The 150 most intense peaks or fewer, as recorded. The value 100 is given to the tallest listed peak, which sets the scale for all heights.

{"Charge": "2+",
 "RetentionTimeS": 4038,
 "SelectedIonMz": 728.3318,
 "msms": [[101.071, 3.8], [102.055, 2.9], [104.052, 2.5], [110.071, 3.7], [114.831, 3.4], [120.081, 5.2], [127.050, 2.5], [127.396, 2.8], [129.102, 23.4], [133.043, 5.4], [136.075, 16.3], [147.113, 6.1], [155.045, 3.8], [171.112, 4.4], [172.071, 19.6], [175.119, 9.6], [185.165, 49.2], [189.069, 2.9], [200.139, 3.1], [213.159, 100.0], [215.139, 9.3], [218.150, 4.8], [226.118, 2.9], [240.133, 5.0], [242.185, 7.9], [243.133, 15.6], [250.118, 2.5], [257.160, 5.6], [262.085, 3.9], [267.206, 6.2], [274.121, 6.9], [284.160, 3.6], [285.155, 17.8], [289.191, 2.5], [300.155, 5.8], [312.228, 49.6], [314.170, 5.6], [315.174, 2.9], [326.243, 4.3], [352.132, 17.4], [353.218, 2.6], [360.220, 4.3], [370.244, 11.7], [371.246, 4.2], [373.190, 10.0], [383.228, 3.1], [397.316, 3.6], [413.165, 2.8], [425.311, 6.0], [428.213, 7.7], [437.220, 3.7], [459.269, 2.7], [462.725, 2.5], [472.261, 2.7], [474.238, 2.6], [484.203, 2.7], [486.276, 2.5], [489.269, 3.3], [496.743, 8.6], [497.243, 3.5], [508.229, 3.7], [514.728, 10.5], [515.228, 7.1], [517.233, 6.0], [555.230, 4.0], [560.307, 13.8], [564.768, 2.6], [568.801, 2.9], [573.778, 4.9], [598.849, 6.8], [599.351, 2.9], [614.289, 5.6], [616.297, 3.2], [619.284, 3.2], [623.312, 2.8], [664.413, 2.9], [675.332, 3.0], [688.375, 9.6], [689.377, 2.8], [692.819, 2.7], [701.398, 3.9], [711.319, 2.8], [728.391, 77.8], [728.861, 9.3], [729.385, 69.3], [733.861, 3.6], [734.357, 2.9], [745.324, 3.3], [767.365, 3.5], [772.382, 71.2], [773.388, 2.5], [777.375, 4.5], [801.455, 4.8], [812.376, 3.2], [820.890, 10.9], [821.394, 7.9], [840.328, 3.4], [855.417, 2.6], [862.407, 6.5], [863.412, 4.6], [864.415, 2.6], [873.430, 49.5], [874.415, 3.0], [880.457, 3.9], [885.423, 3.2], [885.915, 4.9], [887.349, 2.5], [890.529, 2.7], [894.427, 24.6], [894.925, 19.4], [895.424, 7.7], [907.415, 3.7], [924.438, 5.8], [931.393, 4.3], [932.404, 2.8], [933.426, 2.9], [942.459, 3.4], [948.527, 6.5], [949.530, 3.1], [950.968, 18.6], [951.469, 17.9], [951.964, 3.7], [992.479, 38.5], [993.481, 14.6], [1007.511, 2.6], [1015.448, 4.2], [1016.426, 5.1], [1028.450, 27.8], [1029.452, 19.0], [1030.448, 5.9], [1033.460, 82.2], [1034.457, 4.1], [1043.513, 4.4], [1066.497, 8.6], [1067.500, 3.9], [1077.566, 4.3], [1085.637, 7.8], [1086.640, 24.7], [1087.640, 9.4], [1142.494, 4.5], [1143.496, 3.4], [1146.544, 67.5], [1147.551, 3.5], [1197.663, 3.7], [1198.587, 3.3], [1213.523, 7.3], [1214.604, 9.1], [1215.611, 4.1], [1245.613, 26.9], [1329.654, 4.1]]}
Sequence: LEANPGEEYMFR
How sure: highly likely, 90%
Modifications: none
Elemental formula: C64H94N16O21S
Monoisotopic mass: 1454.6500 Da
Bonds covered: 5 of 11
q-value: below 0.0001
Assignments:
175.119	y1
931.393	y7
1028.450	y8
514.728	y8^2+
1142.494	y9
1213.523	y10
243.133	b2
314.170	b3
428.213	b4
215.139	a2
102.055	Imm-E
104.052	Imm-M
120.081	Imm-F
136.075	Imm-Y
515.228	y8^2+ 13C
932.404	y7 13C
1029.452	y8 13C
1030.448	y8 13C2
1143.496	y9 13C
Probable co-eluting peptide: GNILFSSHDHEFIQTVANR, charge 3, m/z 729.03; its peaks: b2 172.071, b3 285.155, y4 459.269, y6 688.375, y7 801.455, y8 948.527, y9 1077.566, y11 1329.654

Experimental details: The digest was prepared with trypsin. Instrument: Orbitrap Exploris 480, HCD.